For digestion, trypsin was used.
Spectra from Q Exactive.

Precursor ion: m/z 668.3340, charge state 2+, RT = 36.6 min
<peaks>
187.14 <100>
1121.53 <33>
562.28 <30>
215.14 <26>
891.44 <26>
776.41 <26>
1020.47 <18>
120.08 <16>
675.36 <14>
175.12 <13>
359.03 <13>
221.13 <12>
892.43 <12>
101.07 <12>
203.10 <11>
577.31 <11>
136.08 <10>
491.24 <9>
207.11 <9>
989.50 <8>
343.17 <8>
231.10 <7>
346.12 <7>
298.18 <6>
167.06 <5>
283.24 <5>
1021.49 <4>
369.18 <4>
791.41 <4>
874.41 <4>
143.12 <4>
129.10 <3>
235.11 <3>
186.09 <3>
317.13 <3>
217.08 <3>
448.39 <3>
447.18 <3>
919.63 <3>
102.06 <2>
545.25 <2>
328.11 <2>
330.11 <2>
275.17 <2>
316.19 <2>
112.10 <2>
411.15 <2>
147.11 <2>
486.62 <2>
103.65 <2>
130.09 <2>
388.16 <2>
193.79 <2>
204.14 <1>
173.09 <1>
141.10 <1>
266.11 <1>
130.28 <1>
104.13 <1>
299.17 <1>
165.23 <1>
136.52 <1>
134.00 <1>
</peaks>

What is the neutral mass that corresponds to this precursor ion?
The value is 1334.653 Da, the product of (m/z − 1.00728) and 2.

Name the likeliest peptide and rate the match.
{"TLTEDTIAMNAR": "firm, 99%"}

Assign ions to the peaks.
y1 = 175.12 | y4 = 491.24 | y5 = 562.28 | y6 = 675.36 | y7 = 776.41 | y8 = 891.44 | y9 = 1020.47 | y10 = 1121.53 | b2 = 215.14 | b3 = 316.19 | y3-17 = 343.17 | y5-17 = 545.25 | y8-17 = 874.41 | b3-18 = 298.18 | a2 = 187.14 | NA internal = 186.09 | TE-28 internal = 203.10 | DT internal = 217.08 | TE internal = 231.10 | AMN internal = 317.13 | TED-18 internal = 328.11 | TED internal = 346.12 | AMNA internal = 388.16 | TEDT internal = 447.18 | imm(E) = 102.06